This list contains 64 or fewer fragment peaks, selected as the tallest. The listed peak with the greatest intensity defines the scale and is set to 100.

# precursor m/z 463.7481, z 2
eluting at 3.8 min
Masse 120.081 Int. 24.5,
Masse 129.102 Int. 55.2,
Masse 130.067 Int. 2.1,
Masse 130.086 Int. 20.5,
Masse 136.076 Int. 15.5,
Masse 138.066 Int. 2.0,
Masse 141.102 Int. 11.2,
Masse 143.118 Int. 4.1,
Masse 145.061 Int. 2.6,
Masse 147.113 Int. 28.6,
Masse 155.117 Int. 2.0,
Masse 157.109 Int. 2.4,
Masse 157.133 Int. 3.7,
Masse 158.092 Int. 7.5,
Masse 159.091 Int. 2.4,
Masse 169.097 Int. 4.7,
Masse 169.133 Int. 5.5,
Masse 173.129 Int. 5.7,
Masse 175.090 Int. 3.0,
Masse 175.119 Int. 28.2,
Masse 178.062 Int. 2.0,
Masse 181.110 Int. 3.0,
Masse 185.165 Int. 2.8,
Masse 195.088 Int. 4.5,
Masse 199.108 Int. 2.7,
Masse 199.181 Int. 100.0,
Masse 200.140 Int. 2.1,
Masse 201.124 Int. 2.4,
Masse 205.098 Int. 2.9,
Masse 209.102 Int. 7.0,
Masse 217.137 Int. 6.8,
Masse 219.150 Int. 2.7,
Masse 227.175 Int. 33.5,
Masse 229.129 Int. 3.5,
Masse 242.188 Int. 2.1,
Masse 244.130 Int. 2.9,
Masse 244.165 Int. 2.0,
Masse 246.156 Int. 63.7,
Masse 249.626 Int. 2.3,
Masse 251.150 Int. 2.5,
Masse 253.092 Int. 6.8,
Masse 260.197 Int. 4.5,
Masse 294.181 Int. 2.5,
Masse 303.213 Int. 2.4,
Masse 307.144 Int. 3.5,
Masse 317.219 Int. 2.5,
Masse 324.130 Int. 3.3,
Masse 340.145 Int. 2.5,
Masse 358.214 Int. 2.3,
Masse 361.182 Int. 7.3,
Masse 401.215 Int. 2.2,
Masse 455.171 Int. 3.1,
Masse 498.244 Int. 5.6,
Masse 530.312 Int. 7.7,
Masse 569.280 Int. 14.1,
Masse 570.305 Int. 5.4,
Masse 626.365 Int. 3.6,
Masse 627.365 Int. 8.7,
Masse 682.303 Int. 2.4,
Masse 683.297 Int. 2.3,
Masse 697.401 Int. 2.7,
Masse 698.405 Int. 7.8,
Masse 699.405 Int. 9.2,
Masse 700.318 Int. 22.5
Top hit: LIMAHDAR
Estimated confidence: 99%
Elemental formula: C39H67N13O11S
Theoretical neutral mass: 925.4804 Da
Precursor mass error: +1.4 ppm
Ions assigned: 157.109: y1-H2O, 158.092: y1-NH3, 175.119: y1, 181.110: int. AH-CO, 199.181: a2, 209.102: int. AH, 227.175: b2, 229.129: y2-NH3, 246.156: y2, 249.626: y4(2+), 253.092: int. HD, 324.130: int. AHD, 340.145: int. MAH, 358.214: b3, 361.182: y3, 455.171: int. MAHD, 498.244: y4, 569.280: y5, 682.303: y6-H2O, 683.297: y6-NH3, 700.318: y6

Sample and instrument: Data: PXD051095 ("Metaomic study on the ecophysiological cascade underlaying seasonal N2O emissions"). Sample details: organism: wastewater treatment plant microbial community; extract: total protein, tryptic peptides. Proteolytic enzyme: trypsin. Acquired on Q Exactive Plus with HCD.